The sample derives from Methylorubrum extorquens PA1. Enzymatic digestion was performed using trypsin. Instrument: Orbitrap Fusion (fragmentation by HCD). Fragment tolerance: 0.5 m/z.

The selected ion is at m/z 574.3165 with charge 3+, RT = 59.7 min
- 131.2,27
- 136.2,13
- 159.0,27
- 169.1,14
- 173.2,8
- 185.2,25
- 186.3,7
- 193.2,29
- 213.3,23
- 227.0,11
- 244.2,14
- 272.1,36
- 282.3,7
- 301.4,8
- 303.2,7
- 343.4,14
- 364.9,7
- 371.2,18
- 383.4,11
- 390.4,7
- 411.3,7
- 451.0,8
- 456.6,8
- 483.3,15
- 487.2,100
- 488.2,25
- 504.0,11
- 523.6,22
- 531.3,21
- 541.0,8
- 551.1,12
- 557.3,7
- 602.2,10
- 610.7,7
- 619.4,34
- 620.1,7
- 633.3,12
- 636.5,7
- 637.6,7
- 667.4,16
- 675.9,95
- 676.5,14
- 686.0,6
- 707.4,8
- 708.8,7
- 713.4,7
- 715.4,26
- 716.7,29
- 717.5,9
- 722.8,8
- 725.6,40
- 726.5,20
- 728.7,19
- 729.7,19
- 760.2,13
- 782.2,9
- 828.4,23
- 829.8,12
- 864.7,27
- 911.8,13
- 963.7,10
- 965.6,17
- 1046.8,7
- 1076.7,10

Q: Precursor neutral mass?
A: In daltons, 1719.928, from (m/z − 1.00728) × 3.

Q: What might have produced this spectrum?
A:
* SALVLSNAHLLDPASGR, probability 0.99

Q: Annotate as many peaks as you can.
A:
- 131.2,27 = none
- 136.2,13 = none
- 159.0,27 = b2+
- 169.1,14 = none
- 173.2,8 = none
- 185.2,25 = none
- 186.3,7 = none
- 193.2,29 = none
- 213.3,23 = none
- 227.0,11 = none
- 244.2,14 = a3+ or y5++
- 272.1,36 = b3+
- 282.3,7 = none
- 301.4,8 = none
- 303.2,7 = none
- 343.4,14 = none
- 364.9,7 = none
- 371.2,18 = b4+
- 383.4,11 = none
- 390.4,7 = none
- 411.3,7 = none
- 451.0,8 = y13+++
- 456.6,8 = none
- 483.3,15 = y9++
- 487.2,100 = y5+
- 488.2,25 = y5+ iso1
- 504.0,11 = b10++
- 523.6,22 = none
- 531.3,21 = none
- 541.0,8 = none
- 551.1,12 = none
- 557.3,7 = none
- 602.2,10 = y6+
- 610.7,7 = none
- 619.4,34 = y12++
- 620.1,7 = none
- 633.3,12 = none
- 636.5,7 = none
- 637.6,7 = none
- 667.4,16 = none
- 675.9,95 = y13++
- 676.5,14 = none
- 686.0,6 = none
- 707.4,8 = none
- 708.8,7 = none
- 713.4,7 = none
- 715.4,26 = y7+
- 716.7,29 = none
- 717.5,9 = none
- 722.8,8 = none
- 725.6,40 = y14++
- 726.5,20 = none
- 728.7,19 = none
- 729.7,19 = none
- 760.2,13 = none
- 782.2,9 = y15++
- 828.4,23 = y8+
- 829.8,12 = none
- 864.7,27 = none
- 911.8,13 = none
- 963.7,10 = none
- 965.6,17 = y9+
- 1046.8,7 = none
- 1076.7,10 = none

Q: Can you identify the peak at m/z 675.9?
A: m/z 675.9 is due to y13++, that is, the last 13 residues (LSNAHLLDPASGR), charge 2+.

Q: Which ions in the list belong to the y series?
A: y5, y6, y7, y8, y9, y12, y13, y14 and y15.

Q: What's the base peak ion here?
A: The identity of the m/z 487.2 peak is y5+: the last 5 residues (PASGR), charge 1+.

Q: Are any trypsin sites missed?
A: Count: 0.